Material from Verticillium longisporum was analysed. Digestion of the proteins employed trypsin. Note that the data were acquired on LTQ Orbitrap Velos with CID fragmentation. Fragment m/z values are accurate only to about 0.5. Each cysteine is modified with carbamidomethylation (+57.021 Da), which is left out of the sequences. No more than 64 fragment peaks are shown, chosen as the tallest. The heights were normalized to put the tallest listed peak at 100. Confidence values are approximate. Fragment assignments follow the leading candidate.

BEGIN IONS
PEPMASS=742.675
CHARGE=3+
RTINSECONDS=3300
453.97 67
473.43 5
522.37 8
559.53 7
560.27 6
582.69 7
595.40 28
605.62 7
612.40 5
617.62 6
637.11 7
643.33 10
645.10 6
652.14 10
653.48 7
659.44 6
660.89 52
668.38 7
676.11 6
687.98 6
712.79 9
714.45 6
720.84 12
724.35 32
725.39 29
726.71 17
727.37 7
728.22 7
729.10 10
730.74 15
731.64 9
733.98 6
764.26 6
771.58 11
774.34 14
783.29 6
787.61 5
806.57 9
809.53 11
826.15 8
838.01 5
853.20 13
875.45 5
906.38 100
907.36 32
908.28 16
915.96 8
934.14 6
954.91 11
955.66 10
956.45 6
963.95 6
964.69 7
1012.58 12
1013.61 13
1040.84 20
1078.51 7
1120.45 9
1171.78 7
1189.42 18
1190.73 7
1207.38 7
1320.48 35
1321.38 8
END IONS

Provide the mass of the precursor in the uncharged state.
Result 2225.003 Da; calc: (m/z − 1.00728) × 3.

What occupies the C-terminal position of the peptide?
Lysine, i.e. K.

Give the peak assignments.
| m/z | ion |
|---|---|
| 453.97 | y7 2+ |
| 595.40 | b11 2+ |
| 660.89 | b12 2+ |
| 726.71 | y12 2+ |
| 774.34 | b7 |
| 783.29 | y13 2+ |
| 853.20 | b15 2+ |
| 906.38 | y7 |
| 1012.58 | y17 2+ |
| 1040.84 | b18 2+ |
| 1189.42 | b11 |
| 1320.48 | b12 |
| 1321.38 | b12 M+1 |

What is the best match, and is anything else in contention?
SDLPTM[+15.9949]LSQEAMPWTDIM[+15.9949]K
Confidence: 0.99

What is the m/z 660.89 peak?
Peak at m/z 660.89, assigned b12 2+: the first 12 residues (SDLPTMLSQEAM), charge 2+.

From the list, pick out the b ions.
b7, b11, b12, b15 and b18.

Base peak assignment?
At m/z 906.38: y7, corresponding to the last 7 residues (PWTDIMK), charge 1+.